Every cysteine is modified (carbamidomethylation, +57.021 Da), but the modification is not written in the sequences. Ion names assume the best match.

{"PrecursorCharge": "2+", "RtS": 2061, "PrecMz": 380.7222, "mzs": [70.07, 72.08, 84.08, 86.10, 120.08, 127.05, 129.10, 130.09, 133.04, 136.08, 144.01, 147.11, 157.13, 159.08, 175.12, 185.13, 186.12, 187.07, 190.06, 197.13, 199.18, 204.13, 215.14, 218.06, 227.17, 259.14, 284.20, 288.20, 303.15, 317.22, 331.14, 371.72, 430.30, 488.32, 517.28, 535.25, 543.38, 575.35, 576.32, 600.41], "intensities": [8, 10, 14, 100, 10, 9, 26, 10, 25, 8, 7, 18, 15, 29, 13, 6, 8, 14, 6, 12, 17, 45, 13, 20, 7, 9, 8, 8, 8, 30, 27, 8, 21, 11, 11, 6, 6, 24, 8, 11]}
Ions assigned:
y1 147.11
y2 204.13
y3 317.22
y4 430.30
y5 543.38
y6 600.41
b2 218.06
b3 331.14
y1-H2O 129.10
y1-NH3 130.09
y2-H2O 186.12
a1 133.04
a2 190.06
a3 303.15
prec-H2O²⁺ 371.72
int. II-CO 199.18
int. II 227.17
int. GII 284.20
imm(K-NH3) 84.08
imm(L/I) 86.10
Peptide candidates:
1) CGIIIGK: confident, 99%
Modifications: only the fixed ones
Elemental formula: C33H61N9O9S
Precursor error: -1.9 ppm
Explained intensity: 64%
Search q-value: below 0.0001
Neutral mass: 759.430 Da
Order not shown by the fragments: none

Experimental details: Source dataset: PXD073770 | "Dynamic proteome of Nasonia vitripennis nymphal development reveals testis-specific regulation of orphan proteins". The sample originates from Nasonia vitripennis. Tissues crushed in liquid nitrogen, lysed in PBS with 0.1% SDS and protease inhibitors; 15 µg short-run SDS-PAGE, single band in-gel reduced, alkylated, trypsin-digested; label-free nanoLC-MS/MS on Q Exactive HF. The protease here was trypsin. The experiment used Q Exactive HF as its mass spectrometer.